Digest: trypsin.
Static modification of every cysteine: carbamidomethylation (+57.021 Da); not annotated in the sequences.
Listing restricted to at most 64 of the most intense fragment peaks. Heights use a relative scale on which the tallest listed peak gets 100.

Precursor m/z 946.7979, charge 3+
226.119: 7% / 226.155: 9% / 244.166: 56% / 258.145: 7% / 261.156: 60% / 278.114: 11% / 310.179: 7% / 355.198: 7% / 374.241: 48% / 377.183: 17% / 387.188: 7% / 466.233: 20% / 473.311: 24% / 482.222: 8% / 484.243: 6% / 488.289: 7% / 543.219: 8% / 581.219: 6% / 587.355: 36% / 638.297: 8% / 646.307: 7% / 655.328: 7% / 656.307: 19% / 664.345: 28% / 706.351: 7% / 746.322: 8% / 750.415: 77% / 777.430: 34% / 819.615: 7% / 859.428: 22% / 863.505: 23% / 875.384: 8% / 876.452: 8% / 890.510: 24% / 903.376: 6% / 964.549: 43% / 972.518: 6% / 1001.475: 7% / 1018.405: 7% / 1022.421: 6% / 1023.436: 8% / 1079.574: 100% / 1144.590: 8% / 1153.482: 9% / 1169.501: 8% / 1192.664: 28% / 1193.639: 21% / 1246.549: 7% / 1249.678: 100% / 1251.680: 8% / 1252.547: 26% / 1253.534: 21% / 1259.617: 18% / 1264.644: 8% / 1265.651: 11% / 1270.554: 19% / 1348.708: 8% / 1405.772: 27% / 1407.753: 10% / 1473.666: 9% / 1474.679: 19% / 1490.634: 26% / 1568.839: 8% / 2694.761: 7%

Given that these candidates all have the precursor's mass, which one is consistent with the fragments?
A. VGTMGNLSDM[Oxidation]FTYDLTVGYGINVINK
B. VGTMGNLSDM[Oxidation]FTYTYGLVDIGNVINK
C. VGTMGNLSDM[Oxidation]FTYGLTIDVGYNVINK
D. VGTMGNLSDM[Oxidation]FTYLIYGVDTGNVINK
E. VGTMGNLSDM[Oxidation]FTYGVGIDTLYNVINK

E: VGTMGNLSDM[Oxidation]FTYGVGIDTLYNVINK.

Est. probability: 99%
Marked peaks: 258.145 b3, 261.156 y2, 278.114 internal-YN, 374.241 y3, 377.183 internal-YNV, 387.188 internal-GIDT, 473.311 y4, 543.219 b6-NH3, 587.355 y5, 655.328 b7-H2O, 656.307 b7-NH3, 750.415 y6, 863.505 y7, 875.384 b9, 964.549 y8, 1022.421 b10, 1079.574 y9, 1169.501 b11, 1192.664 y10, 1249.678 y11, 1252.547 b12-H2O, 1253.534 b12-NH3, 1270.554 b12, 1405.772 y13, 1490.634 b14, 1568.839 y14